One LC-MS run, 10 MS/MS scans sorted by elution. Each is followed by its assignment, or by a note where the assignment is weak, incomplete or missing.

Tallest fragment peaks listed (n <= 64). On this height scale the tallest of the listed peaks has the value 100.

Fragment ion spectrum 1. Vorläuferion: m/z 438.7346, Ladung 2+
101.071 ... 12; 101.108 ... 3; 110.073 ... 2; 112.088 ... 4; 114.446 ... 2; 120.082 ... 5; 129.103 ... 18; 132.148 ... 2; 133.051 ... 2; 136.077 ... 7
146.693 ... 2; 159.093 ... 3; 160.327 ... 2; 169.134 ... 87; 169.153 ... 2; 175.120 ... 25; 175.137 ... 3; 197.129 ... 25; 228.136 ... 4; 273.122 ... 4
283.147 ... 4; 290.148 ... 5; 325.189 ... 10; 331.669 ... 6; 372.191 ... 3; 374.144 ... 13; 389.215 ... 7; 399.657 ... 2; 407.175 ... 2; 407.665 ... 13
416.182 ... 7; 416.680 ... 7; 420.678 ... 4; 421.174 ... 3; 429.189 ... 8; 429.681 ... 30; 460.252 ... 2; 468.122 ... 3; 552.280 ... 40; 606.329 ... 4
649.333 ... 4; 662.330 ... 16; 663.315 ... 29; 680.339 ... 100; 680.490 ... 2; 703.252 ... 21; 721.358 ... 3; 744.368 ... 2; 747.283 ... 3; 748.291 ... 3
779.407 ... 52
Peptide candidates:
1) PVQYVDR (prob. 99%)
Assignments: 101.071 immonium Q | 112.088 immonium R-NH3 | 136.077 immonium Y | 169.134 a2 | 175.120 y1 | 197.129 b2 | 228.136 internal VQ | 273.122 y2-NH3 | 290.148 y2 | 325.189 b3 | 331.669 y5-H2O(2+) | 372.191 y3-NH3 | 389.215 y3 | 552.280 y4 | 662.330 y5-H2O | 663.315 y5-NH3 | 680.339 y5 | 779.407 y6

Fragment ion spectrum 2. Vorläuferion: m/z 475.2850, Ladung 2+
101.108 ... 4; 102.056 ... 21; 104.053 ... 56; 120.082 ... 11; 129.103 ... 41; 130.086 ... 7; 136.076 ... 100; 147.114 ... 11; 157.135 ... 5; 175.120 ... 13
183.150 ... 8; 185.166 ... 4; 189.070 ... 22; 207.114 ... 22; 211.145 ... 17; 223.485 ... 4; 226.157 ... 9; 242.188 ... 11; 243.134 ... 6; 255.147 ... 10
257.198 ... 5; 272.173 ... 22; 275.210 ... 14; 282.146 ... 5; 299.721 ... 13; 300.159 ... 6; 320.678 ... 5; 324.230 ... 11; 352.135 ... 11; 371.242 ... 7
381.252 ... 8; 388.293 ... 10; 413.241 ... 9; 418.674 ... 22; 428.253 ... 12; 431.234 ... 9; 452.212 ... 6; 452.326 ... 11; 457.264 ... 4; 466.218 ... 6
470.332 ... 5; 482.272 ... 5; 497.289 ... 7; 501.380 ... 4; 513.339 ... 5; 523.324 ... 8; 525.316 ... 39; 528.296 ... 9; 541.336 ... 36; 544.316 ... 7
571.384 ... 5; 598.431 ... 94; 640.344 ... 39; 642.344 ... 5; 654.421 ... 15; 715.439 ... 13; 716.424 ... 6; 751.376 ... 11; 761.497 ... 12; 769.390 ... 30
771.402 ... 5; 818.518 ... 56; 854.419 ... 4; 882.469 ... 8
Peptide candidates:
1) MGYPLLKK (prob. 99%)
Assignments: 101.108 immonium K | 104.053 immonium M | 129.103 y1-H2O | 130.086 y1-NH3 | 136.076 immonium Y | 147.114 y1 | 183.150 internal PL-CO | 189.070 b2 | 211.145 internal PL | 242.188 internal LK | 257.198 y2-H2O | 275.210 y2 | 299.721 y5(2+) | 324.230 internal PLL | 352.135 b3 | 381.252 y6(2+) | 388.293 y3 | 431.234 internal GYPL | 452.326 internal PLLK | 501.380 y4 | 598.431 y5 | 761.497 y6 | 818.518 y7

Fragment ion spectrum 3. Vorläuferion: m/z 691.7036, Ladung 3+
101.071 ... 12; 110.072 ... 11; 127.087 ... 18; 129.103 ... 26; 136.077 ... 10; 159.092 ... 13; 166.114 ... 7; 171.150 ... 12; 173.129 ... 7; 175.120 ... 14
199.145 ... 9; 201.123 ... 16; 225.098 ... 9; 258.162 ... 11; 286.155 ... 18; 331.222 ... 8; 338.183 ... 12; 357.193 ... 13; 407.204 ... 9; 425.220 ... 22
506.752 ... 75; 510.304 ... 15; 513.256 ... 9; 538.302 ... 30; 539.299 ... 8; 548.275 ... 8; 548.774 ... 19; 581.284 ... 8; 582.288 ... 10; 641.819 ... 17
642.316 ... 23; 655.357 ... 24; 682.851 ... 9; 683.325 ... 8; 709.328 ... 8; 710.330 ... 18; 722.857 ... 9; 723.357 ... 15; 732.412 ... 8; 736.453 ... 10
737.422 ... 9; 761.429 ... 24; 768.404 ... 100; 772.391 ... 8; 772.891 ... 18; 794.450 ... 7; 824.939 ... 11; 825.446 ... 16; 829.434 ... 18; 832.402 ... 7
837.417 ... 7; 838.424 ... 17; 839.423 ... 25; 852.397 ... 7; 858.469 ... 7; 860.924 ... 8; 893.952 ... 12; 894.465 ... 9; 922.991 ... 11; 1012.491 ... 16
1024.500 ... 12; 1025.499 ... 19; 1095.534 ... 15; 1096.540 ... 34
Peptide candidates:
1) SLSHLPVIVDPSH[Oxidation]ATGDRR (prob. 30%)
2) SLSHLPVIVDP[Oxidation]SHATGDRR (prob. 10%)
3) another sequence or form (prob. 60%)
Assignments (first sequence): 110.072 immonium H | 166.114 y2(2+) | 173.129 a2 | 175.120 y1 | 201.123 b2 | 331.222 y2 | 338.183 y6(2+) | 407.204 b4-H2O | 425.220 b4 | 506.752 y9(2+) | 510.304 a5 | 538.302 b5 | 768.404 y14(2+) | 824.939 y15(2+) | 825.446 y15(2+)+i | 1012.491 y9

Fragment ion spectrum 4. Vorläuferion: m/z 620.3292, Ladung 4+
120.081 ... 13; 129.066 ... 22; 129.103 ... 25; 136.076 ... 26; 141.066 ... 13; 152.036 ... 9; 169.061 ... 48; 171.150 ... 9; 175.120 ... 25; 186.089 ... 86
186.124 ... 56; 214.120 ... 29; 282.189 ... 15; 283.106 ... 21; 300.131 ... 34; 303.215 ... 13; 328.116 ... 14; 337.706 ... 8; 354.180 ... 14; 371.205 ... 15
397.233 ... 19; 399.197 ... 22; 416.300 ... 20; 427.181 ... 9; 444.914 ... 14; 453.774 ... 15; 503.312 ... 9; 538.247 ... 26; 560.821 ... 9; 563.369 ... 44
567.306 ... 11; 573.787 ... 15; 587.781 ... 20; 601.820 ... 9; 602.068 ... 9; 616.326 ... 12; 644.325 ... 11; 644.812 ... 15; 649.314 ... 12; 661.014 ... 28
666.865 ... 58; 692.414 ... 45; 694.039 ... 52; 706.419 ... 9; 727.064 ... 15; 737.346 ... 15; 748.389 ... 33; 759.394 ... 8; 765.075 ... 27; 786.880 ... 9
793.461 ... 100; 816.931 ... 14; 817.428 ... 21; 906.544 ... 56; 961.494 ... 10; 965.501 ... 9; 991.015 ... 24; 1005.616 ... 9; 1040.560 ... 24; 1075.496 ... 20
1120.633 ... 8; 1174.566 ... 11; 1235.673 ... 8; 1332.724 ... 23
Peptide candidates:
1) GQNVVGYKHYPDDVLTEFIK[Formyl]K (prob. 20%)
2) GQNVVGYKHYPDDVLT[Formyl]EFIKK (prob. 10%)
3) another sequence or form (prob. 70%)
Assignments (first sequence): 120.081 immonium F | 129.103 y1-H2O | 136.076 immonium Y | 169.061 b2-NH3 | 186.089 b2 | 214.120 internal NV | 282.189 y4(2+) | 283.106 b3-NH3 | 300.131 b3 | 328.116 internal PDD | 337.706 y5-H2O(2+) | 397.233 y6(2+) | 399.197 b4 | 416.300 y3 | 444.914 y11(3+) | 453.774 y7(2+) | 503.312 y8(2+) | 560.821 y9(2+) | 563.369 y4 | 573.787 b10(2+) | 661.014 y16(3+) | 666.865 y11(2+) | 692.414 y5 | 694.039 y17(3+) | 727.064 y18(3+) | 737.346 b13(2+) | 748.389 y12(2+) | 765.075 y19(3+) | 786.880 b14(2+) | 793.461 y6 | 816.931 y13(2+) | 817.428 y13(2+)+i | 906.544 y7 | 965.501 b9-H2O | 991.015 y16(2+) | 1005.616 y8 | 1040.560 y17(2+) | 1120.633 y9 | 1235.673 y10 | 1332.724 y11

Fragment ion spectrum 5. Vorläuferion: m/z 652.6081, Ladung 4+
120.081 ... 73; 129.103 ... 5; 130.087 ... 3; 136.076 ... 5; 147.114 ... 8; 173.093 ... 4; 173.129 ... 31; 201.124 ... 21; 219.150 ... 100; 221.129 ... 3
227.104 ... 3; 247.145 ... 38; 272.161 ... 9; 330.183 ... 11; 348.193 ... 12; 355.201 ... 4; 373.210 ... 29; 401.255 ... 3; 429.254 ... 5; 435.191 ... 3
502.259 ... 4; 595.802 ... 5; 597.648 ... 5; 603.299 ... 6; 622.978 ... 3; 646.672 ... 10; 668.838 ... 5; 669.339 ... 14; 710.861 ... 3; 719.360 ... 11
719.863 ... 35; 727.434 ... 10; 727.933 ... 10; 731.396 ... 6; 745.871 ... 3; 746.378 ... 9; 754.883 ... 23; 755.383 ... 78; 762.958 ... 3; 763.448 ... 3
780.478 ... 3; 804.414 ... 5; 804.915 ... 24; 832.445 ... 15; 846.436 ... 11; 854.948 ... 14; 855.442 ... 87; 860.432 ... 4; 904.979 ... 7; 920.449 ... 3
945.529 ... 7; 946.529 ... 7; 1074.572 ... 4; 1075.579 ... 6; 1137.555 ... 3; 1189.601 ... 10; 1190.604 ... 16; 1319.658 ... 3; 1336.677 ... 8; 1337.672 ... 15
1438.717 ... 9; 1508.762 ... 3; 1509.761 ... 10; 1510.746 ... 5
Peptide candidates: unassigned

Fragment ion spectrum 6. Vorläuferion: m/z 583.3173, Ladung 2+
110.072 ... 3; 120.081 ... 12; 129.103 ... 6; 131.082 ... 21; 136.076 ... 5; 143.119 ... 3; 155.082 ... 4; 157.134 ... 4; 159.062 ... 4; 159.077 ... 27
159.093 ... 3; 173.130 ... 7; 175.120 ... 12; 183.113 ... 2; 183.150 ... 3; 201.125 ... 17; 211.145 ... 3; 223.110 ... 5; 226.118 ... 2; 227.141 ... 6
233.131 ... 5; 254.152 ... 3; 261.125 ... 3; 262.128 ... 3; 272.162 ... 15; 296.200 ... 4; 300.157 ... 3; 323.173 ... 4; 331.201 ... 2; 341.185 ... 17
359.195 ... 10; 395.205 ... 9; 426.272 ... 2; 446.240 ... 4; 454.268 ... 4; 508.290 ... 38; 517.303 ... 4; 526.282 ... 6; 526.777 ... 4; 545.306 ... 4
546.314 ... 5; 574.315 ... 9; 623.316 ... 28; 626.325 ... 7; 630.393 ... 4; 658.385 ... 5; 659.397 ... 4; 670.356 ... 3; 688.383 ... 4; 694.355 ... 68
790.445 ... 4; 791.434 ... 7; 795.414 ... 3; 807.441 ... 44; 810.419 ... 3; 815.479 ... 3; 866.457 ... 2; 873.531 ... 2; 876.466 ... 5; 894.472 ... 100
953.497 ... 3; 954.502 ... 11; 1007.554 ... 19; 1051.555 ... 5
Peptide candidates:
1) SALSLADLGYR (prob. 99%)
Assignments: 131.082 a2 | 136.076 immonium Y | 159.077 b2 | 173.130 internal LS-CO | 175.120 y1 | 183.113 internal LS-H2O | 201.125 internal LS | 254.152 b3-H2O | 272.162 b3 | 300.157 internal LAD | 331.201 a4 | 341.185 b4-H2O | 359.195 b4 | 395.205 y3 | 454.268 b5-H2O | 508.290 y4 | 574.315 parent-H2O(2+) | 623.316 y5 | 694.355 y6 | 807.441 y7 | 876.466 y8-H2O | 894.472 y8 | 1007.554 y9

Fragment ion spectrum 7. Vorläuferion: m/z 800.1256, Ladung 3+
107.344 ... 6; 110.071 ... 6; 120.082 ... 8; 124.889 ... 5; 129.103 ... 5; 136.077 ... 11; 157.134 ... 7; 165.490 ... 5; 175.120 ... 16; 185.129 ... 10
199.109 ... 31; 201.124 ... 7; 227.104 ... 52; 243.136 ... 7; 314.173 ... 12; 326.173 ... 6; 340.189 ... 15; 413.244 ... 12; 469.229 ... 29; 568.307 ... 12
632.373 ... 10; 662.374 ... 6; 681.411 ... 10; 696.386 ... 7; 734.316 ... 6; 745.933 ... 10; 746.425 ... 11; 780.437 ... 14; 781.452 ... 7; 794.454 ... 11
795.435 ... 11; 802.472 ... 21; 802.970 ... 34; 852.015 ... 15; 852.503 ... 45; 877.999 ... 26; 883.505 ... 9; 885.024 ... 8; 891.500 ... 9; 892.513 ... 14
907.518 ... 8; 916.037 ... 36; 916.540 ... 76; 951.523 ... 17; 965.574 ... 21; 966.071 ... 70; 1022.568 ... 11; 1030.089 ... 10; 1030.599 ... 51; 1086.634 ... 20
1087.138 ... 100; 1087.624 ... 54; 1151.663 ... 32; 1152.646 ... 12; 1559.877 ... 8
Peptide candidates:
1) PELEVQVLEVSRPVEGIIVHR (prob. 90%)
Assignments: 110.071 immonium H | 175.120 y1 | 199.109 a2 | 227.104 b2 | 326.173 internal PVE | 340.189 b3 | 413.244 internal EGII | 469.229 b4 | 568.307 b5 | 681.411 y12(2+) | 745.933 y13(2+) | 794.454 parent-NH3(3+) | 795.435 b7 | 802.472 y14(2+) | 802.970 y14(2+)+i | 852.015 y15(2+) | 891.500 b8-NH3 | 907.518 y16-NH3(2+) | 916.037 y16(2+) | 916.540 y16(2+)+i | 965.574 y17(2+) | 1030.089 y18(2+) | 1086.634 y19(2+)

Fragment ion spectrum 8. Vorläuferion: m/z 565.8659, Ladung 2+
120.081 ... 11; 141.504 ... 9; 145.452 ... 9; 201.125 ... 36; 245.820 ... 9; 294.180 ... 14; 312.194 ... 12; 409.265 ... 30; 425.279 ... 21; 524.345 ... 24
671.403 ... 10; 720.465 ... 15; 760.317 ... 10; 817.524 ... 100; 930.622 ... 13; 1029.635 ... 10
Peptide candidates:
1) ISIPTLIVFK (prob. 90%)
Assignments: 120.081 immonium F | 201.125 b2 | 294.180 y2 | 312.194 internal IPT | 409.265 y7(2+) | 425.279 internal IPTL | 524.345 internal PTLIV | 720.465 y6 | 817.524 y7 | 930.622 y8

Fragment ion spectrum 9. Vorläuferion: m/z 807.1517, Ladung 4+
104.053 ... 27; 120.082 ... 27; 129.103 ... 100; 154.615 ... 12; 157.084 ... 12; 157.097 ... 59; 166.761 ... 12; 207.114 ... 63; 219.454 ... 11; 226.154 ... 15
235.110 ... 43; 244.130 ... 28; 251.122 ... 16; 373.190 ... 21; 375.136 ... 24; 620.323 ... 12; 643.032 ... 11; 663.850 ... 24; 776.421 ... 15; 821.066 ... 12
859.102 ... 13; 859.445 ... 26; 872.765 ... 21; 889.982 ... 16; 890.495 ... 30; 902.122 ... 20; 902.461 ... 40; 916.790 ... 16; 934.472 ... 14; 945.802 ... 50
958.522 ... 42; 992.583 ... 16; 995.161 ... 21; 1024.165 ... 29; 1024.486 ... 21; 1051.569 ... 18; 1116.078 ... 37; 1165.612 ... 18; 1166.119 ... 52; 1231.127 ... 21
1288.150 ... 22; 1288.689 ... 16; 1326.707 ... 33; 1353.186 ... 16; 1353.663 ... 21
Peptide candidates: not identified

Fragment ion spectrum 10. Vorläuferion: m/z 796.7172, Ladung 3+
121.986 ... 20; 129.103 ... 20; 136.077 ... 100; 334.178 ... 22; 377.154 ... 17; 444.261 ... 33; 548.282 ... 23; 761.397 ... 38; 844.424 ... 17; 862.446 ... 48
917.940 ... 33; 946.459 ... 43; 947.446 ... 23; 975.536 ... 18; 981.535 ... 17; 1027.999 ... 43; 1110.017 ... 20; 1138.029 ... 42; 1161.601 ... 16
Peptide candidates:
1) IGYYGFGQYENVITNVMLER, carrying a sodium ion in place of a proton (+21.982 Da) at an undetermined site (prob. 40%)
2) another sequence or form (prob. 60%)
Assignments: 136.077 immonium Y | 334.178 b3 | 548.282 y4 | 761.397 y6 | 844.424 y14(2+) | 862.446 y7 | 917.940 y15(2+) | 946.459 y16(2+) | 975.536 y8 | 1027.999 y17(2+) | 1138.029 y19(2+)

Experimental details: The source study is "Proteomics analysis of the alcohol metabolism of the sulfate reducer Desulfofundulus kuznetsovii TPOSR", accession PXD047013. The material is from Desulfofundulus sp. TPOSR. The study asks which enzymes a newly isolated thermophilic sulfate reducer uses to oxidise methanol, since its methyl transferase operon is incomplete. Cells were grown with sulfate and methanol, ethanol or lactate as electron donor, in medium with or without cobalt and vitamin B12, and whole-cell proteomes were compared by label-free quantification. The sample: strain: TPOSR (DSM 110707); genome: GCF_011393055.1; material: cells; treatment: lactate (20 mM) as electron donor; time: mid-exponential phase. Digested with trypsin. Spectra were acquired by HCD fragmentation; the instrument was Orbitrap Exploris 480.